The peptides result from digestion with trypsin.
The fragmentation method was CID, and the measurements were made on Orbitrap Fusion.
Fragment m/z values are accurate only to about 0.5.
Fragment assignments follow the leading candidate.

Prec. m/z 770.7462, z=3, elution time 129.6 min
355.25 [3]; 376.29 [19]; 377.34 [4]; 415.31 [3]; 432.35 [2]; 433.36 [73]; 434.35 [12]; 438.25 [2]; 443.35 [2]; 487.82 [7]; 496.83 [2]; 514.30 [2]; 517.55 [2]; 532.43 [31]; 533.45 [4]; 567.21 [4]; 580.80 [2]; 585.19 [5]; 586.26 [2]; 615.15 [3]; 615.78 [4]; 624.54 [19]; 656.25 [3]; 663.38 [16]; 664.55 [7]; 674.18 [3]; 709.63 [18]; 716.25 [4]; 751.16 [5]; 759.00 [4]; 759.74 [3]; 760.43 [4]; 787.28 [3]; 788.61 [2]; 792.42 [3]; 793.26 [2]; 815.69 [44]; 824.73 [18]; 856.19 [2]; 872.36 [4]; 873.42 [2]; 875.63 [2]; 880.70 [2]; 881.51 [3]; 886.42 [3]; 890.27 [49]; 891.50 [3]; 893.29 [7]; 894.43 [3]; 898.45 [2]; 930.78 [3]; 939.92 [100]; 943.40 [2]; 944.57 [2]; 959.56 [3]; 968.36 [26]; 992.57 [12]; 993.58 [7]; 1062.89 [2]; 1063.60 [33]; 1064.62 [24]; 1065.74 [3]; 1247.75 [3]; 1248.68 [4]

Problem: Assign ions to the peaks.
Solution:
- y1, 376.29
- y1 iso1, 377.34
- y2-18, 415.31
- y2, 433.36
- y2 iso1, 434.35
- y3, 532.43
- y3 iso1, 533.45
- y9^2, 624.54
- y4, 663.38
- y4 iso1, 664.55
- b11^2, 709.63
- b13-18^2, 815.69
- b13^2, 824.73
- b14^2, 890.27
- b15^2, 939.92
- b16^2, 968.36
- b7, 992.57
- b7 iso1, 993.58
- b8, 1063.60
- b8 iso1, 1064.62
- y9, 1247.75

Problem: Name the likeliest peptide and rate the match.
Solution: (tmt)-TWTTTTAAPWATEMVGK(tmt) (99%)

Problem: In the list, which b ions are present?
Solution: b7, b8, b11, b13, b14, b15 and b16.

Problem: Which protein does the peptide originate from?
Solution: Uncharacterized protein (PAPYR_289, A0ABQ8UVY1), residues 741 to 757.

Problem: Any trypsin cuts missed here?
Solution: Count: 0.